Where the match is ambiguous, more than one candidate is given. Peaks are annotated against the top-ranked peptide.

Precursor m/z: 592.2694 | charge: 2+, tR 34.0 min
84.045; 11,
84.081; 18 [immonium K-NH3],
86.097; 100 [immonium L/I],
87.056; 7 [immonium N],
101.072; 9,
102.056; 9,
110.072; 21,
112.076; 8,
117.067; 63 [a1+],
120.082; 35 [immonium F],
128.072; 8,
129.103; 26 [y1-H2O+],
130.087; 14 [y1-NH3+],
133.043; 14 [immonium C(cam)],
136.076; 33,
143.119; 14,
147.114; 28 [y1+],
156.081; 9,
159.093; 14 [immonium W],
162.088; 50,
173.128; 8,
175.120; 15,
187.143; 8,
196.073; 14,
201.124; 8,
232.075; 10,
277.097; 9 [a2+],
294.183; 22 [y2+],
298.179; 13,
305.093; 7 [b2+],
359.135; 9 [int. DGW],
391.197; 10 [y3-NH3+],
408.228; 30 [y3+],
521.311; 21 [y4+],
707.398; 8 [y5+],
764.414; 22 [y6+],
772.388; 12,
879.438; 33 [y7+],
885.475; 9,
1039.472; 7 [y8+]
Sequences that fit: {"(cam)-SC(cam)DGWLNFK": "strong"}
Modified residues: carbamidomethylation on the N-terminus and carbamidomethylation on C2; Formula: C52H74N14O16S; Calculated monoisotopic mass: 1182.5128 Da; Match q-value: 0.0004

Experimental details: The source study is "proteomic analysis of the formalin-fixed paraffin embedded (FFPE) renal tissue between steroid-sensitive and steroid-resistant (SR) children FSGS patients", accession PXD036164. The specimen is from Homo sapiens. The sample: material: kidney biopsy, formalin-fixed paraffin-embedded; clinical group: focal segmental glomerulosclerosis (children). enzyme=trypsin. Run on Q Exactive HF, fragmented with HCD.